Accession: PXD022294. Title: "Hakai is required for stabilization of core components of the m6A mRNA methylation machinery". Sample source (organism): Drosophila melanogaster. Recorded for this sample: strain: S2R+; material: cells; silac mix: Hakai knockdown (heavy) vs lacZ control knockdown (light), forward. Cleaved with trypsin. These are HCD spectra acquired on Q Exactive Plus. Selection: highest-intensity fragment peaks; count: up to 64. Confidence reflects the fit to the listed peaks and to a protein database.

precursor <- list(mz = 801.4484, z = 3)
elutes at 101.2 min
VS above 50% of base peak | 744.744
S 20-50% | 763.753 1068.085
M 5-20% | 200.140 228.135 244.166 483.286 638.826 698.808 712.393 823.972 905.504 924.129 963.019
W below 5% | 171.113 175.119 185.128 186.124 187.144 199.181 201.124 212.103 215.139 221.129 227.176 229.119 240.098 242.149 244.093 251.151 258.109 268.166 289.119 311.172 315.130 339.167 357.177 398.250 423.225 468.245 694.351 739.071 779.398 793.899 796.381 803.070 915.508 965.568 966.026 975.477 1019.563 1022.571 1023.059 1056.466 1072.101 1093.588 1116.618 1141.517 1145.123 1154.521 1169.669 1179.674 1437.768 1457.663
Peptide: IGPPLDYPVKLEDAPGGGVRPVR [90%]
Precursor mass error: +4.8 ppm
Explained intensity: 60%
Bond coverage: 10 of 22
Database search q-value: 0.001
Precursor neutral mass: 2401.323 Da
Matched peaks: b2 (171.113); y1 (175.119); y3 2+ (186.124); int(PGG) (212.103); b3 (268.166); int(PPLD) (423.225); y10 2+ (483.286); y20 3+ (712.393); y21 3+ (744.744); y22 3+ (763.753); y16 2+ (823.972); y17 2+ (905.504); y18 2+ (963.019); y10 (965.568); y19 2+ (1019.563); y20 2+ (1068.085); y21 2+ (1116.618); y22 2+ (1145.123); b13 (1437.768)